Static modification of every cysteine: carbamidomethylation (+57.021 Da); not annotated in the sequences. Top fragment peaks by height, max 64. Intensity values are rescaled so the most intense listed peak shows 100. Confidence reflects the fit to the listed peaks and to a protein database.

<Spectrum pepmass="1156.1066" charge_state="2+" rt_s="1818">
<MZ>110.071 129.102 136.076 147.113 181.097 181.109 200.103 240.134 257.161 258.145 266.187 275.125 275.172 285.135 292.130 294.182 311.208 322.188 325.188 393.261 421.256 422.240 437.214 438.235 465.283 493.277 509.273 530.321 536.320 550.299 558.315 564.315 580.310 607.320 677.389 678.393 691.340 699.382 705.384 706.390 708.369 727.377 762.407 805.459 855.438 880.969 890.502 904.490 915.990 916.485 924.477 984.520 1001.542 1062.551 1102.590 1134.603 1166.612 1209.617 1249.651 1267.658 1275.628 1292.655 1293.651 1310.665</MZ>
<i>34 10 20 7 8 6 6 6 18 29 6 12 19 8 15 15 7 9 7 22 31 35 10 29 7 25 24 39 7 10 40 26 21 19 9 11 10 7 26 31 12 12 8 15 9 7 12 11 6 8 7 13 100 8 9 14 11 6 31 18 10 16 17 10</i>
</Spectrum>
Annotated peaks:
147.113	y1 +K
275.172	y2 +Q
438.235	y3 +Y
509.273	y4 +A
580.310	y5 +A
708.369	y6 +Q
904.490	y8 +PV
1001.542	y9 +P
1102.590	y10 +T
1249.651	y11 +F
421.256	b4
558.315	b5 +H
705.384	b6 +F
762.407	b7 +G
1062.551	b9 +K[+43.0058]E
1209.617	b10 +F
1310.665	b11 +T
129.102	y1-H2O
257.161	y2-H2O
258.145	y2-NH3
691.340	y6-NH3
984.520	y9-NH3
266.187	b3-H2O
916.485	b8-NH3
1292.655	b11-H2O
393.261	a4
530.321	a5
677.389	a6
200.103	QA internal
275.125	HH internal
285.135	HF internal
292.130	YQ internal
294.182	PPV internal
322.188	LAH internal
325.188	PVQ internal
422.240	PPVQ internal
493.277	PPVQA internal
564.315	PPVQAA internal
110.071	immonium H
136.076	immonium Y
1293.651	b11-H2O 13C
Call: VLAHHFGK[+43.0058]EFTPPVQAAYQK [0.95]
Modified residues: carbamylation on K8
Formula: C108H159N29O28
Calculated monoisotopic mass: 2310.1909 Da
Matched intensity: 76%
Backbone bonds with an ion: 14 of 19
Source protein: Hemoglobin subunit beta (HBB, P68871)
Organism: Homo sapiens
Neutral mass: 2310.199 Da

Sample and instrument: The analysed material came from Homo sapiens. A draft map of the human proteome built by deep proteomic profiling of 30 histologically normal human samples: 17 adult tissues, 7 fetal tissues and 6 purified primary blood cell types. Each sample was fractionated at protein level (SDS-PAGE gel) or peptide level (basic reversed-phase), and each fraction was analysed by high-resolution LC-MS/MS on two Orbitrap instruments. Sample details: clinical group: histologically normal; time: adult; material: kidney; extract: basic reversed-phase peptide fractionation; method: basic reversed-phase fractionation, LTQ Orbitrap Velos; fraction: 01. Fragmentation was carried out by HCD.